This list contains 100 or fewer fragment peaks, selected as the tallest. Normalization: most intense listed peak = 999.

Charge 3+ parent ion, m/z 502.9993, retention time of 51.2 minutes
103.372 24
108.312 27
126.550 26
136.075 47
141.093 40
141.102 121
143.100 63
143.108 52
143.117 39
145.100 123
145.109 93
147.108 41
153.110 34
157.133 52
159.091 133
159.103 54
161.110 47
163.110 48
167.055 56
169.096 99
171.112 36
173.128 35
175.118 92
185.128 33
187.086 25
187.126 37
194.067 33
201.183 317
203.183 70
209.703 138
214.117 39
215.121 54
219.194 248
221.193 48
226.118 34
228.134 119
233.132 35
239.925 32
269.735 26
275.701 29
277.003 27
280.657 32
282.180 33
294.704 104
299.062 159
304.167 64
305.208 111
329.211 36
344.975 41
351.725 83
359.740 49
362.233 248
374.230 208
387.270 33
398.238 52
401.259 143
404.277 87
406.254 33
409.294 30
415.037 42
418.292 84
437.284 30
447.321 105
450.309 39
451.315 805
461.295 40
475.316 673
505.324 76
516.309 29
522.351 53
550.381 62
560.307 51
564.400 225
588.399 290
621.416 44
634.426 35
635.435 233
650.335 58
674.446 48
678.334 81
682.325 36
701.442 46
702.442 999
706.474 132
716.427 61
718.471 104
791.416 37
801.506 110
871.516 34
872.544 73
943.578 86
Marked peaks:
451.32	y1 +K(+304.21)
564.40	y2 +I
635.44	y3 +A
706.47	y4 +A
362.23	b1 +(+304.21)-G
475.32	b2 +I
588.40	b3 +I
702.44	b4 +N
801.51	b5 +V
872.54	b6 +A
943.58	b7 +A
447.32	a2
674.45	a4
143.12	internal VA-CO
157.13	internal AI-CO
171.11	internal VA
185.13	internal AI
214.12	internal NV
228.13	internal IN
398.24	internal INVA
Ranked matches: {"(+304.21)-GIINVAAIK(+304.21)": "98%"}
Modifications: an iTRAQ 8-plex tag on the N-terminus and an iTRAQ 8-plex tag on K9; Molecular formula: C55[13C]14H123N17[15N]2O17; Theoretical neutral mass: 1505.9755 Da; Error: +0.4 ppm; Intensity explained: 48%; Backbone bonds with an ion: 8 of 8; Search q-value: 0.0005; Measured neutral mass: 1505.976 Da; Order taken from the database: none

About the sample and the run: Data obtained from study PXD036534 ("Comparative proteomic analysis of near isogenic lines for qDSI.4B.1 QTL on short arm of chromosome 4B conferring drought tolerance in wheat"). The sample analysed here came from Triticum aestivum. Recorded for this sample: strain: near-isogenic line pair qDSI.4B.1-8; material: flag leaf; time: 7 days after anthesis; fraction: 8. Cleavage enzyme: trypsin. Data acquired on Q Exactive HF.